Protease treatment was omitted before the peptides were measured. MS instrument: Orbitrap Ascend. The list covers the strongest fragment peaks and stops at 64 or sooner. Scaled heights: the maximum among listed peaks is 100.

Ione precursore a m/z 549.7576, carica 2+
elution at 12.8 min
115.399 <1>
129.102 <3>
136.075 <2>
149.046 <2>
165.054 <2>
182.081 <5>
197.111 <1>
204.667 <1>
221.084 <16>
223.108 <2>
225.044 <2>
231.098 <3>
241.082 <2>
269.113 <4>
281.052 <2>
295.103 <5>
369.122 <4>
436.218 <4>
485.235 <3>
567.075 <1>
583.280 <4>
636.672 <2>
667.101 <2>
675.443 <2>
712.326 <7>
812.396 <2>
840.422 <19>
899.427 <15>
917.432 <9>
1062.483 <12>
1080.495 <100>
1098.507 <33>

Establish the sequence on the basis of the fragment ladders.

Neutral mass 1097.501 Da (precursor m/z 549.7576, 2+).

The y-ion series, read from the C-terminus, with a start of 19.018 (water plus a proton):
y1 182.081: +163.063 = Y
y2 269.113: +87.032 = S
y 583.280: +314.167 = a gap that fits K + W (order open)
y 712.326: +129.046 = E
y 840.422: +128.096 = K
Step from the last y ion to MH+: 258.09 = tentatively E + E

Reading, N- to C-terminus: [258.09]KE[314.167]SY (unresolved stretches are given as masses).

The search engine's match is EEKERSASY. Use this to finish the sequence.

258.09 Da is EE, whose residues add up to 258.085.
314.167 Da is RSA, whose residues add up to 314.170.
The peptide's calculated mass is 1097.499 Da.

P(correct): 99%
Fragment annotation:
m/z 1098.51: precursor
m/z 840.42: y7
m/z 899.43: b8-H2O
m/z 917.43: b8
m/z 712.33: y6
m/z 182.08: y1
m/z 583.28: y5
m/z 269.11: y2
m/z 231.10: a2
m/z 485.24: y8(2+)
m/z 812.40: b7-H2O
m/z 241.08: b2-H2O
m/z 136.08: immonium Y